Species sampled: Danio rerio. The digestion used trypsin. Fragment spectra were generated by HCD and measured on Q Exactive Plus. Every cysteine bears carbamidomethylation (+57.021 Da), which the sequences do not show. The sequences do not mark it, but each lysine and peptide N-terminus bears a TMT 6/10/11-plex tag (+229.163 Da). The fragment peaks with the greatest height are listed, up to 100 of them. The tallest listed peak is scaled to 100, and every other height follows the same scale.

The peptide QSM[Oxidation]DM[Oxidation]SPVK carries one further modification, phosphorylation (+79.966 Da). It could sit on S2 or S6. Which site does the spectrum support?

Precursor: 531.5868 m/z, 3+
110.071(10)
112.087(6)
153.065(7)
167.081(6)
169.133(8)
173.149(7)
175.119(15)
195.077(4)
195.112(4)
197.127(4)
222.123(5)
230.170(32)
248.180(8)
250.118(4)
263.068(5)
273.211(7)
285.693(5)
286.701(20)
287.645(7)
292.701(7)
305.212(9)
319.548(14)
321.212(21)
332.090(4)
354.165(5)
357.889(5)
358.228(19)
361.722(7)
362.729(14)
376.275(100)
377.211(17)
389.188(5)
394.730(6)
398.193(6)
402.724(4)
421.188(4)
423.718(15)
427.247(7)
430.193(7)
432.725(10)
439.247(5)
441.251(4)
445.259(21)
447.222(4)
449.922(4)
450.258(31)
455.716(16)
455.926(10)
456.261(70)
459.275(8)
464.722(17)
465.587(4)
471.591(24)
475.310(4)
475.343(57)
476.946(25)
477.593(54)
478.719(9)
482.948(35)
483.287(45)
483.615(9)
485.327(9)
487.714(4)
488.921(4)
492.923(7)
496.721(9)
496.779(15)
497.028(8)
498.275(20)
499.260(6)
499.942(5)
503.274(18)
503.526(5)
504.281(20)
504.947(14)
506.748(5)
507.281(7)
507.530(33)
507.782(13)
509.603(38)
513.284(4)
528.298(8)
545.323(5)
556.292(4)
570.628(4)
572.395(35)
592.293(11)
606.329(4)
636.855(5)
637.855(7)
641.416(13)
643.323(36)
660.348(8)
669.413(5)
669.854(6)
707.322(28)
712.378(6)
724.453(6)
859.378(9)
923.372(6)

On the basis of b2 at 445.259, b3 at 592.293 and b4 at 707.322, the site that fits is S6, not S2. The answer is S6, corresponding to QSM[Oxidation]DM[Oxidation]S[Phospho]PVK.

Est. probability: 0.99
Explained peaks:
intact tag: 230.170
y3(2+): 286.701
y4-H3PO4(2+): 321.212
b1: 358.228
y1: 376.275
y5-H3PO4(2+): 394.730
b2-H2O: 427.247
b2: 445.259
y2: 475.343
b3-CH4SO: 528.298
y3: 572.395
b3: 592.293
y4-H3PO4: 641.416
b4-CH4SO: 643.323
b4: 707.322
b6-H3PO4: 923.372